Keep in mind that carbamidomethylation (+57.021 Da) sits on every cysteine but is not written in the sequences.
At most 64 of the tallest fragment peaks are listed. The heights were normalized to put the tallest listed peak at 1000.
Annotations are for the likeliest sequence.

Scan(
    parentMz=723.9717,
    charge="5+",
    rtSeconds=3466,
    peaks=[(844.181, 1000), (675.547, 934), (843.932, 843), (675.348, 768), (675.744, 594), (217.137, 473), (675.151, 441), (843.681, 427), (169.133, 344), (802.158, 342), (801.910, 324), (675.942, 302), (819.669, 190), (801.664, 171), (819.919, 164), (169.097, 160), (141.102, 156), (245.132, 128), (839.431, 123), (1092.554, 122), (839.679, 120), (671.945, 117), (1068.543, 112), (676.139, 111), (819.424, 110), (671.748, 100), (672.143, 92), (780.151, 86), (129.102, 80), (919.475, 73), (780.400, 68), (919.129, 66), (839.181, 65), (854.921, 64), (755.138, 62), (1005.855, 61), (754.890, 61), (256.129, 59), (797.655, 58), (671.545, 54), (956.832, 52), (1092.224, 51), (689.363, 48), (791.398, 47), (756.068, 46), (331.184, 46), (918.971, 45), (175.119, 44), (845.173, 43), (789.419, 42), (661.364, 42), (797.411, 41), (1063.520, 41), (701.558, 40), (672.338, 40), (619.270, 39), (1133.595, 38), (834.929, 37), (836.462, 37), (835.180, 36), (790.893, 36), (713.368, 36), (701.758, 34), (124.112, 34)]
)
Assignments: 175.119 -> y1 +R, 661.364 -> y6, 331.184 -> y6^2, 1063.520 -> y9 +WSE, 790.893 -> y13^2, 854.921 -> y14^2 +Q, 918.971 -> y15^2 +K, 713.368 -> y18^3 +STL, 1133.595 -> y19^2 +K, 756.068 -> y19^3, 836.462 -> y21^3 +KL, 956.832 -> y24^3 +DMD, 1005.855 -> y25^3 +F, 1068.543 -> y27^3 +ST, 1092.224 -> y28^3 +A, 675.151 -> y29^5 +P, 245.132 -> b2 +IM, 217.137 -> a2, 675.348 -> y29^5 iso1, 675.547 -> y29^5 iso2, 675.744 -> y29^5 iso3, 791.398 -> y13^2 iso1, 919.475 -> y15^2 iso1, 1092.554 -> y28^3 iso1
Proposed sequence: IMPASTFDMDKLKSTLKQFVRDWSETGKAER - 90%
Elemental formula: C159H255N43O49S2
Backbone bonds with an ion: 14 of 30
Protein: Carnosine N-methyltransferase (CARNMT1, Q8N4J0)
Position in protein: 147-177
Neutral mass: 3614.822 Da

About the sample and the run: The specimen is from Homo sapiens. Peptides were produced with trypsin as the protease. Tandem mass spectra were obtained by HCD.